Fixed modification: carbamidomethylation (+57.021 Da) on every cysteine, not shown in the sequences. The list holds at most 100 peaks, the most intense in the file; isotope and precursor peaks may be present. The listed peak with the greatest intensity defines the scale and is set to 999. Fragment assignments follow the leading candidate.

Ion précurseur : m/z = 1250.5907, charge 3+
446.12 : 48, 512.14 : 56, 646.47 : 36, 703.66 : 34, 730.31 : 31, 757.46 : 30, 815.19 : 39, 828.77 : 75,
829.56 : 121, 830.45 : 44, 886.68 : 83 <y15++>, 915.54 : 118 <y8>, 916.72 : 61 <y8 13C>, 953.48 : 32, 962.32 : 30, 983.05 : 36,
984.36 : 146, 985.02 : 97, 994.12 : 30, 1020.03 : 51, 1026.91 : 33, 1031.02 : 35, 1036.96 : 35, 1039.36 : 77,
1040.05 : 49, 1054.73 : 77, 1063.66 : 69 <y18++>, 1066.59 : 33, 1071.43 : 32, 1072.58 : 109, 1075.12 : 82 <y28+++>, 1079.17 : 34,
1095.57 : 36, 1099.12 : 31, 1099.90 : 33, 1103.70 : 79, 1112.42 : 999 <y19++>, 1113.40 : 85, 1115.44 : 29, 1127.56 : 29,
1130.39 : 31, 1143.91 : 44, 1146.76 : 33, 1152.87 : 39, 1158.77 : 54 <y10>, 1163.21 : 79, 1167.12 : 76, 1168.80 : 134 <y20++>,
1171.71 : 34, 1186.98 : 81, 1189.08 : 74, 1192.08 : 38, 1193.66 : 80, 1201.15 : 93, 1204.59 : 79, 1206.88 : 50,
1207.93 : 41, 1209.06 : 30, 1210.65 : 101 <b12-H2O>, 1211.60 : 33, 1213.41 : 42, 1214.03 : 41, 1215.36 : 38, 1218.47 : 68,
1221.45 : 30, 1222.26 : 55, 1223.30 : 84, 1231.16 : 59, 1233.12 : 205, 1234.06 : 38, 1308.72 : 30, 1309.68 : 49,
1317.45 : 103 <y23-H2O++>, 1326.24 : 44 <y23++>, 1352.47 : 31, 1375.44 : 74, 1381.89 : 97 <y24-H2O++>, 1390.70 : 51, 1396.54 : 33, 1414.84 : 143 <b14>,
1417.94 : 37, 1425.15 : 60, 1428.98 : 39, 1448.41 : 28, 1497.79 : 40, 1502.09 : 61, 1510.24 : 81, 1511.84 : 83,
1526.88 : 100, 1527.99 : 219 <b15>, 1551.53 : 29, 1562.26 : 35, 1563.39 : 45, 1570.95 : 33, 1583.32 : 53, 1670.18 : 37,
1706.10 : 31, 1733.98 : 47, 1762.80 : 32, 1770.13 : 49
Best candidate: VGANGEVETLEQ(+0.98)GELPPQEDPSWQKDPDYQPPAK
Confidence in the match: weak
Lower-ranked matches: VGANGEVETLEQGELPPQEDPSWQ(+0.98)KDPDYQPPAK (very weak)

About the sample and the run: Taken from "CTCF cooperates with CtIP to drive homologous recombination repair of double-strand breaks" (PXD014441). In terms of species, the sample is from Homo sapiens. The sample: strain: HEK293T; material: cells; genotype: transient expression of SFB-tagged CTCF; treatment: gamma-irradiation; dose: 10 Gy; extract: SFB tandem affinity pull-down (streptavidin, S-protein), in-gel trypsin digest. Enzyme used for proteolysis: trypsin. Data were collected with CID fragmentation on Orbitrap Fusion Lumos. The fragment scans are low resolution (about ±0.5 m/z).